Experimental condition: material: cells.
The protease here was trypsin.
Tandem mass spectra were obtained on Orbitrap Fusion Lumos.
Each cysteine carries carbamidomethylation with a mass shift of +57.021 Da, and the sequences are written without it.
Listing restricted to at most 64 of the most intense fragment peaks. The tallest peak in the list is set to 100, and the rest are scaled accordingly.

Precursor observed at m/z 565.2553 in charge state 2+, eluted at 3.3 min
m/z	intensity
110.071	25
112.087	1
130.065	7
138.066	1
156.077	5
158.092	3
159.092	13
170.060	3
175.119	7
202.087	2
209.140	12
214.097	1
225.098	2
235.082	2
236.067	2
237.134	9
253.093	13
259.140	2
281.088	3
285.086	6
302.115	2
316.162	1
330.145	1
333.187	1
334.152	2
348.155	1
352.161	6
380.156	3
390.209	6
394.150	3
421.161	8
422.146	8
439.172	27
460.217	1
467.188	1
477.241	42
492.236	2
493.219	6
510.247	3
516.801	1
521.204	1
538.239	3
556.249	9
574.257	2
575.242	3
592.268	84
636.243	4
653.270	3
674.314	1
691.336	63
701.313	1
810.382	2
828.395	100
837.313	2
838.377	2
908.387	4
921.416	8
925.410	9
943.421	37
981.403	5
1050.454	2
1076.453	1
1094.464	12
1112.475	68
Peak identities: imm H = 110.071; imm R-NH3 = 112.087; y1-NH3 = 158.092; imm W = 159.092; y1 = 175.119; internal HV-CO = 209.140; internal DH-CO = 225.098; internal HV = 237.134; internal DH = 253.093; y2-NH3 = 259.140; b2 = 302.115; y3-NH3 = 316.162; y3 = 333.187; internal DHV = 352.161; y4 = 390.209; b3-H2O = 421.161; b3 = 439.172; y5-NH3 = 460.217; internal DHVD = 467.188; y5 = 477.241; a4 = 510.247; b4 = 538.239; prec-H2O++ = 556.249; y6-H2O = 574.257; y6-NH3 = 575.242; y6 = 592.268; b5 = 653.270; y7-NH3 = 674.314; y7 = 691.336; y8-H2O = 810.382; y8 = 828.395; y9-H2O = 925.410; y9 = 943.421
Sequence: WDHVDSGGTR
Estimated confidence: 99%
Modifications: none
Chemical formula: C47H68N16O17
Cleavages seen: 8 of 9